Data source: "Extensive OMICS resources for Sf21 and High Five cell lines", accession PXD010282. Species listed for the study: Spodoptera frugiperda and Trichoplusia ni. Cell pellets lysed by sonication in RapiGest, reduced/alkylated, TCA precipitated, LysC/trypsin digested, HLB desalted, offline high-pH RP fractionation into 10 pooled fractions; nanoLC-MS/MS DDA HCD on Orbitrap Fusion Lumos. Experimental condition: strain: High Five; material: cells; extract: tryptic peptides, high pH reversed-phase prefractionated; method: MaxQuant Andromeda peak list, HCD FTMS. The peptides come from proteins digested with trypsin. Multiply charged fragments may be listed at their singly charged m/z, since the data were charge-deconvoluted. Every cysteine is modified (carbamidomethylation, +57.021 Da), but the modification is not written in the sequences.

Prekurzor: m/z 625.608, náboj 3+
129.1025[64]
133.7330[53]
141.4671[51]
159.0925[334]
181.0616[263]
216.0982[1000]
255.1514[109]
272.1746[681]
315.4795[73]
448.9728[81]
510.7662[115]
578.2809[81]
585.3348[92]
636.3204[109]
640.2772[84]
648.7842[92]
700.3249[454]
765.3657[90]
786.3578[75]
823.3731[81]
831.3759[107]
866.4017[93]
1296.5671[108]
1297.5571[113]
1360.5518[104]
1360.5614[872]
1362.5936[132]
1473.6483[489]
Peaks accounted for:
ion	m/z
y2 +PR	272.17
y6	700.32
y12	1360.55
y13 +I	1473.65
b2 +SQ	216.10
b7	831.38
y2-NH3	255.15
y7-CH4SO	765.37
y12-CH4SO	1296.57
W immonium	159.09
Call: SQWISNDNTEGSHM(ox)PR 90%
Mods: oxidation on M14
Monoisotopic mass: 1873.8013 Da
Backbone bonds with an ion: 6 of 15
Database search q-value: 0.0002
Organism: Trichoplusia ni
Order taken from the database: S1-Q2, S5-D7, N8-E10, G11-M14, P15-R16